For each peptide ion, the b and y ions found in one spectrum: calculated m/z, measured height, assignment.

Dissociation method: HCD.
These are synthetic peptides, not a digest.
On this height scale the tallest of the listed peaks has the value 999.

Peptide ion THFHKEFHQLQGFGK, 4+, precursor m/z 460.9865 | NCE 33
147.113, 441 "y1"
204.134, 729 "y2"
239.114, 999 "b2"
262.124, 54 "b4++"
326.172, 112 "b5++"
351.203, 245 "y3"
355.507, 77 "b8+++"
386.182, 408 "b3"
390.693, 19 "b6++"
398.193, 227 "b9+++"
408.224, 640 "y4"
435.888, 48 "b10+++"
457.746, 77 "y8++"
485.921, 79 "y12+++"
497.581, 23 "b12+++"
523.241, 105 "b4"
531.280, 64 "y9++"
532.757, 296 "b8++"
534.944, 57 "y13+++"
536.283, 243 "y5"
595.801, 62 "y10++"
596.786, 251 "b9++"
649.367, 323 "y6"
651.336, 161 "b5"
653.328, 143 "b10++"
659.849, 102 "y11++"
717.357, 47 "b11++"
728.378, 58 "y12++"
745.868, 73 "b12++"
777.425, 100 "y7"
914.484, 24 "y8"

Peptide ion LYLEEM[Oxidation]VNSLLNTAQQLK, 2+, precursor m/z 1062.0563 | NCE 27
147.113, 220 "y1"
260.197, 254 "y2"
277.155, 536 "b2"
390.239, 327 "b3"
516.314, 387 "y4"
587.351, 231 "y5"
648.324, 203 "b5"
688.399, 369 "y6"
795.359, 302 "b6"
802.442, 624 "y7"
915.526, 725 "y8"
1008.471, 225 "b8"
1028.610, 197 "y9"
1115.642, 484 "y10"
1229.685, 999 "y11"
1328.753, 401 "y12"
1475.789, 245 "y13"
1604.831, 226 "y14"

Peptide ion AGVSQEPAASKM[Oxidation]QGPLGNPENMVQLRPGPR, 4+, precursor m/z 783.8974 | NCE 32
129.066, 43 "b2"
175.119, 74 "y1"
228.134, 167 "b3"
272.172, 18 "y2"
315.166, 145 "b4"
426.246, 67 "y4"
443.225, 69 "b5"
465.250, 29 "y12+++"
503.265, 26 "y13+++"
572.267, 112 "b6"
592.318, 60 "y16+++"
611.325, 25 "y17+++"
697.372, 170 "y12++"
745.721, 43 "y20+++"
754.394, 75 "y13++"
774.732, 58 "y21+++"
782.904, 126 "y14++"
784.891, 48 "b16++"
798.411, 139 "y22+++"
811.394, 31 "b9"
822.090, 74 "y23+++"
839.446, 54 "y15++"
854.441, 999 "y24+++"
887.973, 174 "y16++"
897.455, 131 "y25+++"
916.483, 196 "y17++"
954.473, 29 "b28+++"
969.152, 133 "y27+++"
980.513, 104 "y18++"
1054.030, 168 "y19++"
1118.078, 30 "y20++"
1161.594, 56 "y21++"
1197.112, 43 "y22++"
1281.157, 49 "y24++"